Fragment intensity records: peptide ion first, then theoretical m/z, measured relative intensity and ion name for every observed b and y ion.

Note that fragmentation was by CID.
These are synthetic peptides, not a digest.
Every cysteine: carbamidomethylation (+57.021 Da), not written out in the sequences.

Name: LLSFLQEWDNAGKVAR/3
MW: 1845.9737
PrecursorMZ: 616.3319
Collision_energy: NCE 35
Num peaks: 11
227.175 4 b2
314.207 1 b3
415.728 2 y8^2
508.767 3 y9^2
573.289 6 y10^2
574.360 2 b5
637.318 13 y11^2
693.860 12 y12^2
767.394 8 y13^2
810.910 100 y14^2
867.452 4 y15^2

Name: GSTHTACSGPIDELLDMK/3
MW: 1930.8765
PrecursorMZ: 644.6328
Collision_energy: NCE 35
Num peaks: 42
242.611 5 b5^2
246.108 2 b3
278.153 21 y2
310.178 3 y5^2
358.145 8 b7^2
383.167 6 b4
393.180 43 y3
401.661 4 b8^2
430.172 14 b9^2
432.213 4 y7^2
478.698 10 b10^2
484.215 4 b5
488.755 2 y8^2
506.264 28 y4
535.240 43 b11^2
537.281 100 y9^2
555.252 16 b6
565.792 18 y10^2
592.754 26 b12^2
609.308 23 y11^2
619.348 26 y5
657.275 9 b13^2
689.323 7 y12^2
713.817 30 b14^2
715.283 22 b7
724.842 4 y13^2
748.391 28 y6
770.359 47 b15^2
775.365 6 y14^2
802.315 14 b8
827.872 46 b16^2
843.895 13 y15^2
859.336 47 b9
863.418 74 y7
893.393 19 b17^2
894.419 8 y16^2
937.935 1 y17^2
976.502 11 y8
1069.473 5 b11
1073.555 20 y9
1130.576 4 y10
1217.608 3 y11

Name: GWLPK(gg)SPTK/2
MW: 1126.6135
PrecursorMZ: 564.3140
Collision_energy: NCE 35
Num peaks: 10
244.108 39 b2
345.213 2 y3
357.192 22 b3
386.222 39 y6^2
432.245 4 y4
442.764 35 y7^2
674.383 2 y5
696.383 2 b5
771.436 100 y6
884.520 9 y7

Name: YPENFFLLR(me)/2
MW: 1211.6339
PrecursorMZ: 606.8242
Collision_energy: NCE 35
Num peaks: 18
189.135 6 y1
261.123 8 b2
302.219 12 y2
355.223 2 y5^2
390.166 4 b3
415.303 12 y3
476.766 4 y7^2
504.209 3 b4
525.293 100 y8^2
562.371 39 y4
651.277 6 b5
709.440 16 y5
798.346 3 b6
823.482 28 y6
911.430 1 b7
952.525 33 y7
1024.514 3 b8
1049.578 6 y8

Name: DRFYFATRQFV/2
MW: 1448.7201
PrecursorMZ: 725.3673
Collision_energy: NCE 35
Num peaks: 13
272.135 2 b2
529.264 6 b8^2
549.314 1 y4
582.267 2 b4
593.294 3 b9^2
650.362 3 y5
666.828 5 b10^2
667.854 100 y10^2
800.373 3 b6
868.468 5 y7
901.420 2 b7
1031.531 3 y8
1178.599 7 y9

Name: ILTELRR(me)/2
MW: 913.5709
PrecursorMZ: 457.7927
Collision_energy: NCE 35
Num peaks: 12
189.135 100 y1
227.175 38 b2
294.185 8 y4^2
328.223 19 b3
344.709 69 y5^2
345.236 18 y2
401.251 59 y6^2
570.350 23 b5
587.362 15 y4
688.410 63 y5
726.451 100 b6
801.494 5 y6

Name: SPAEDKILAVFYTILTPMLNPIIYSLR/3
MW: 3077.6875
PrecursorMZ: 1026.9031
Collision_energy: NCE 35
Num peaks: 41
375.235 2 y3
500.199 2 b5
538.298 11 y4
628.294 4 b6
651.382 4 y5
658.873 18 y11^2
709.397 17 y12^2
718.377 5 b13^2
741.378 6 b7
764.466 1 y6
765.939 20 y13^2
774.919 4 b14^2
822.481 7 y14^2
831.461 15 b15^2
854.462 7 b8
861.519 20 y7
873.005 18 y15^2
881.985 53 b16^2
925.499 7 b9
930.511 2 b17^2
954.537 2 y16^2
975.562 23 y8
996.032 4 b18^2
1052.574 5 b19^2
1088.646 8 y9
1109.595 8 b20^2
1169.666 1 y20^2
1171.636 4 b11
1214.663 3 b22^2
1219.687 4 y10
1271.205 5 b23^2
1316.740 100 y11
1334.699 2 b12
1352.737 6 b24^2
1417.787 22 y12
1435.747 2 b13
1452.795 1 b26^2
1530.871 8 y13
1548.831 3 b14
1661.915 2 b15
1762.963 5 b16

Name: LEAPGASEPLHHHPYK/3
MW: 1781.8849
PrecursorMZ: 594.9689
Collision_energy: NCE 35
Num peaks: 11
243.134 16 b2
314.171 11 b3
514.775 32 y8^2
622.812 2 y10^2
658.331 2 y11^2
686.841 6 y12^2
688.839 1 b13^2
735.368 100 y13^2
737.365 2 b14^2
770.886 97 y14^2
835.408 7 y15^2

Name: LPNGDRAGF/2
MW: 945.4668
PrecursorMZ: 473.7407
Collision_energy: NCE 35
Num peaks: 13
166.086 2 y1
211.144 3 b2
294.145 1 y3
368.672 3 y7^2
382.208 1 b4
391.201 7 b8^2
417.199 100 y8^2
450.246 3 y4
565.273 2 y5
622.294 8 y6
736.337 16 y7
781.395 1 b8
833.390 4 y8

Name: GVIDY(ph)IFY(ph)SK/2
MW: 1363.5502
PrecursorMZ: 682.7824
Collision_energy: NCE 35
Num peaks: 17
234.145 4 y2
270.181 3 b3
385.208 2 b4
477.174 21 y3
548.195 6 y7^2
604.737 100 y8^2
624.243 16 y4
628.238 12 b5
654.272 29 y9^2
737.327 16 y5
741.322 6 b6
888.390 11 b7
980.357 14 y6
1095.384 32 y7
1131.420 10 b8
1208.468 6 y8
1218.452 3 b9

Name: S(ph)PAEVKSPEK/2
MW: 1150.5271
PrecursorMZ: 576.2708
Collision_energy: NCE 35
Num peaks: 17
265.058 1 b2
336.096 2 b3
344.205 1 y6^2
373.208 7 y3
408.727 7 y7^2
444.245 57 y8^2
460.240 14 y4
465.138 4 b4
492.772 100 y9^2
564.207 9 b5
588.335 7 y5
687.404 12 y6
692.302 3 b6
779.333 2 b7
816.446 33 y7
887.483 2 y8
1005.429 3 b9